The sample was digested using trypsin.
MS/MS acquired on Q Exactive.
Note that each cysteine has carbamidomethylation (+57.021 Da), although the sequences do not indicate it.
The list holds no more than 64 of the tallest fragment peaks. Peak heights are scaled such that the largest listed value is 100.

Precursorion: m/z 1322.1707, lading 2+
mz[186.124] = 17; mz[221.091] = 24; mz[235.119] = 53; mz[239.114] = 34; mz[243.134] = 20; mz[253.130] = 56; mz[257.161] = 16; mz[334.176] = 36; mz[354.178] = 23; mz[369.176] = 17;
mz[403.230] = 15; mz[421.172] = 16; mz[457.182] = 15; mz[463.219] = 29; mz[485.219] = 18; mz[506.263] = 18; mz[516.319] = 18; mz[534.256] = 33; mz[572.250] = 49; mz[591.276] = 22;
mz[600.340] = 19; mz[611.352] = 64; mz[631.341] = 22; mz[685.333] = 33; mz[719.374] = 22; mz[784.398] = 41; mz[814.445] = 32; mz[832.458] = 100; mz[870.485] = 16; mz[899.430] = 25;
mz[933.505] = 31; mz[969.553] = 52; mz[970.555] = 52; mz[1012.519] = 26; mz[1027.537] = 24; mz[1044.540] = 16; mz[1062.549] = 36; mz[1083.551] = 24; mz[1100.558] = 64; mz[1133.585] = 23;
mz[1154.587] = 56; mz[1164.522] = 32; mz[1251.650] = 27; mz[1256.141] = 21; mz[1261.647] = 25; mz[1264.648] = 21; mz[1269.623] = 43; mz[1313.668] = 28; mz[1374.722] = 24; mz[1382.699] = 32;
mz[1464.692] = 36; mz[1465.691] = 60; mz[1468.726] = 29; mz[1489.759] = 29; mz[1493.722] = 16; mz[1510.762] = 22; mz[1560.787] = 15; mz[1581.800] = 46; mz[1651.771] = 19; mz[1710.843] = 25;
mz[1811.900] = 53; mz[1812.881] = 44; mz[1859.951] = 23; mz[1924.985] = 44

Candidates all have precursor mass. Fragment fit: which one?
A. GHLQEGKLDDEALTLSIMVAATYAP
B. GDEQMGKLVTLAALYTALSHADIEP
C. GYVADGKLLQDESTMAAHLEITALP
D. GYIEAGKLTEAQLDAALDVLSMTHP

GYIEAGKLTEAQLDAALDVLSMTHP, choice D.

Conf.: almost certain
Peak assignments:
internal-GK	186.124
b2	221.091
y2-H2O	235.119
internal-TH	239.114
internal-IE	243.134
y2	253.130
internal-AGK	257.161
b3	334.176
y3	354.178
b4	463.219
y4	485.219
a5	506.263
b5	534.256
y5	572.250
b6	591.276
y6	685.333
b7	719.374
y7	784.398
b8-H2O	814.445
b8	832.458
y8	899.430
b9	933.505
y9	1012.519
b20-H2O(2+)	1027.537
b10-H2O	1044.540
b10	1062.549
y10	1083.551
b11	1133.585
y11	1154.587
b24-NH3(2+)	1256.141
b12	1261.647
b24(2+)	1264.648
y12	1269.623
prec-NH3(2+)	1313.668
b13	1374.722
y13	1382.699
b14	1489.759
y14-NH3	1493.722
y14	1510.762
b15	1560.787
y15	1581.800
y16	1710.843
y17	1811.900
b18	1859.951
y18	1924.985